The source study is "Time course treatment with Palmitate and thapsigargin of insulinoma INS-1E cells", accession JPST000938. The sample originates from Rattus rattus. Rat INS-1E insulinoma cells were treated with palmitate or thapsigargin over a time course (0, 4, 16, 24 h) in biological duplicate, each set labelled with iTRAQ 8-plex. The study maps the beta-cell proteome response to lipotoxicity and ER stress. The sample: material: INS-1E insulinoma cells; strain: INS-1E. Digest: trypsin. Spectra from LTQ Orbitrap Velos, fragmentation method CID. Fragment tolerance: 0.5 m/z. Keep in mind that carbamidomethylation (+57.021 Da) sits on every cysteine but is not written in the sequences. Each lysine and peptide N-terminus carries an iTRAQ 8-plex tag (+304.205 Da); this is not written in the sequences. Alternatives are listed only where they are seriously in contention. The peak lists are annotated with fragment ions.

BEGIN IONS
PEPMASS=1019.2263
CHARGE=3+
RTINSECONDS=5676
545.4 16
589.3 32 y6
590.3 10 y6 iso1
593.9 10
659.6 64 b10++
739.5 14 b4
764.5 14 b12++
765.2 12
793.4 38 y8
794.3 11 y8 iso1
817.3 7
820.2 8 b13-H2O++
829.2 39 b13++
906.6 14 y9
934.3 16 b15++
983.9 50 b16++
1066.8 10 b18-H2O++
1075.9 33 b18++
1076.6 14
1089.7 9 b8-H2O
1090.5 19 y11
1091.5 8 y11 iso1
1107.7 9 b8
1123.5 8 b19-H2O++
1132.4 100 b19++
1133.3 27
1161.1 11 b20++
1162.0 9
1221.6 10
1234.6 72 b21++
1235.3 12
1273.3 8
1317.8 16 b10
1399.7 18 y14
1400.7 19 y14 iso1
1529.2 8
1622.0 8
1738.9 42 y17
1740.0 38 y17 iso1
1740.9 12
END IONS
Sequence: THPVPIGTPIPLEPLVALLGM(ox)PEEGSA
Certainty: probable, 90%
Mods: oxidation on M21; Intensity explained: 82%; Backbone bonds with an ion: 11 of 26